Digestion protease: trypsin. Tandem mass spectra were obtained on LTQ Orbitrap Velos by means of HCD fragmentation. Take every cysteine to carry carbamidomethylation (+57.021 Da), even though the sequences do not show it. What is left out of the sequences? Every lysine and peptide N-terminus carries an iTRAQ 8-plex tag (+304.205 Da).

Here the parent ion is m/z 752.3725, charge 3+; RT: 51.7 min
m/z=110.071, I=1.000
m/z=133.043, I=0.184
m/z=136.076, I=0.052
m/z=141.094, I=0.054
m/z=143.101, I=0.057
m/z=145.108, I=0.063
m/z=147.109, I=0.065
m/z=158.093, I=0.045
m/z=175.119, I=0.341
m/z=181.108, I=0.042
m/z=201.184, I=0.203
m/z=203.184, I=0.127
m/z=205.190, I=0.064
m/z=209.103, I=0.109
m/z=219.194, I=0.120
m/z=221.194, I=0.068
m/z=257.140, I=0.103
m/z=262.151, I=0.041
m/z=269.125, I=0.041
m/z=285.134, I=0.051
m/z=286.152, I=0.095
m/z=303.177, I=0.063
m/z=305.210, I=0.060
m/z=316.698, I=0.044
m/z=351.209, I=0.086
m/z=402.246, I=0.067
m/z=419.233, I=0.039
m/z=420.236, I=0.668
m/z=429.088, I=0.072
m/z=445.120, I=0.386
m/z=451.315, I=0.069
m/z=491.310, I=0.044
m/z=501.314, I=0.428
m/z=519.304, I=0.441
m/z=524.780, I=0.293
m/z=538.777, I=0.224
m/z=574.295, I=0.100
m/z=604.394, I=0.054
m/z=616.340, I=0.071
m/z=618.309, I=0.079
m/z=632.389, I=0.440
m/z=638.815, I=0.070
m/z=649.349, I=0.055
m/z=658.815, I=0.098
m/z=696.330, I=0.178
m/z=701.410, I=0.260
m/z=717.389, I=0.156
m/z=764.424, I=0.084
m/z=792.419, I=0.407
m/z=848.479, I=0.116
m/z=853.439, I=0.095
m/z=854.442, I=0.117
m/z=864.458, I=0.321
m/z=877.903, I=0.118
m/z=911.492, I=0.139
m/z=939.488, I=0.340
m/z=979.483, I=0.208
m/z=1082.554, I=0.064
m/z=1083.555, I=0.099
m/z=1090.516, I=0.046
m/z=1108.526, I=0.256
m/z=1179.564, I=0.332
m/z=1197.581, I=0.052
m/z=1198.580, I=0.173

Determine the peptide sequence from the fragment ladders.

A precursor at m/z 752.3725 with charge 3+ means a neutral mass of 2254.096 Da.

y series (read from the C-terminus; start 19.018, water plus a proton):
y1 175.119: +156.101 = R
y2 303.177: +128.058 = Q
y3 402.246: +99.069 = V
y4 501.314: +99.068 = V
y5 616.340: +115.026 = D
y6 717.389: +101.049 = T
y7 864.458: +147.069 = F
y8 979.483: +115.025 = D
y9 1108.526: +129.043 = E
y10 1179.564: +71.038 = A
Spacing between the final y ion and MH+: 1075.54 = a stretch that the mass alone does not identify

The b-ion series, read from the N-terminus, with a start of 1.007 (one proton):
b1 420.236: +419.229 = D with the terminal +304.21
b2 519.304: +99.068 = V
b3 632.389: +113.085 = L/I
b4 792.419: +160.030 = C(+57.02)
b5 939.488: +147.069 = F

Given the precursor mass, the b ion at 939.488 and the y ion at 1179.564 break bonds that are 137.06 apart: H

The matched sequence, DVICFHAEDFTDVVQR, has a theoretical mass of 2254.100 Da. The masses do not tell L from I, so that choice is not read from the ladders.

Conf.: 99%
Annotated peaks: immonium H 110.071, b1 420.236, b2 519.304, b3 632.389, y4 501.314, b4 792.419, y1 175.119, b5 939.488, y10 1179.564, y7 864.458, y9 1108.526, b6++ 538.777, y8 979.483, immonium C(cam) 133.043, b9++ 696.330, y6 717.389, a5 911.492, b12++ 877.903, HA internal 209.103, FH-CO internal 257.140, b7++ 574.295, y11++ 658.815, y2-NH3 286.152, a4 764.424, y5 616.340, b8++ 638.815, y3 402.246, y2 303.177, cleaved tag 305.210, a3 604.394, FH internal 285.134, y9-H2O 1090.516, y1-NH3 158.093, a2 491.310, HA-CO internal 181.108